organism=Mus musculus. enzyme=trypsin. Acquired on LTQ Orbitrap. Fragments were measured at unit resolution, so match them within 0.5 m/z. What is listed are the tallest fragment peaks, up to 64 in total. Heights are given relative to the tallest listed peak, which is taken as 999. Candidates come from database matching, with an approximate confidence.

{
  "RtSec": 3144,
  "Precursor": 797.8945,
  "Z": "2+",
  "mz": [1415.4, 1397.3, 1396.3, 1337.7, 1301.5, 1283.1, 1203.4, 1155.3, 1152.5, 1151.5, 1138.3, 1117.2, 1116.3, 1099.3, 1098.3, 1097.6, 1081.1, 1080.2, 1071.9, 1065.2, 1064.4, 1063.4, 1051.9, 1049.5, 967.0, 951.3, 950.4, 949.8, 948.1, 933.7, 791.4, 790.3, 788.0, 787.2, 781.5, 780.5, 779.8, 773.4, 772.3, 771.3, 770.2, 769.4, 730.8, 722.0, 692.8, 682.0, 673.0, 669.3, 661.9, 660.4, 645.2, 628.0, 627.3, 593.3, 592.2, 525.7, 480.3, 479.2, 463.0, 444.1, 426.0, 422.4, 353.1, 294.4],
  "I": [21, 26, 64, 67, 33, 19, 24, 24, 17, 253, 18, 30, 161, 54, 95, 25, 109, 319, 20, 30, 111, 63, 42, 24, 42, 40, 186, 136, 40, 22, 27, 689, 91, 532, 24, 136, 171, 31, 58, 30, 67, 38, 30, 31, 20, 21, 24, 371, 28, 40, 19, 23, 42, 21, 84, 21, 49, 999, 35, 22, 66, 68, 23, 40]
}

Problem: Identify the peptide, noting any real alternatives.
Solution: {"EQWSNC(cam)PTIGQIR(+6)": 0.99}

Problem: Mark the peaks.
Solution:
| m/z | ion |
|---|---|
| 422.4 | y3 |
| 479.2 | y4 |
| 592.2 | y5 |
| 790.3 | y7 |
| 950.4 | y8 |
| 1064.4 | y9 |
| 1151.5 | y10 |
| 1337.7 | y11 |
| 669.3 | y11(2+) |
| 444.1 | b3 |
| 645.2 | b5 |
| 1116.3 | b9 |
| 1301.5 | b11 |
| 772.3 | y7-H2O |
| 426.0 | b3-H2O |
| 627.3 | b5-H2O |
| 787.2 | b6-H2O |
| 1098.3 | b9-H2O |
| 1155.3 | b10-H2O |
| 480.3 | y4 iso1 |
| 593.3 | y5 iso1 |
| 788.0 | b6-H2O iso1 |
| 791.4 | y7 iso1 |
| 951.3 | y8 iso1 |
| 1065.2 | y9 iso1 |
| 1117.2 | b9 iso1 |
| 1152.5 | y10 iso1 |

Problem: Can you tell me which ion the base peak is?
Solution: m/z 479.2 is assigned as y4, that is, the last 4 residues (GQIR), charge 1+.

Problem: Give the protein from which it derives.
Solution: Cathepsin B (Ctsb, P10605), residues 88 to 100.

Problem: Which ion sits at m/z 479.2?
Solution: Identity of m/z 479.2: y4 - the last 4 residues (GQIR), charge 1+.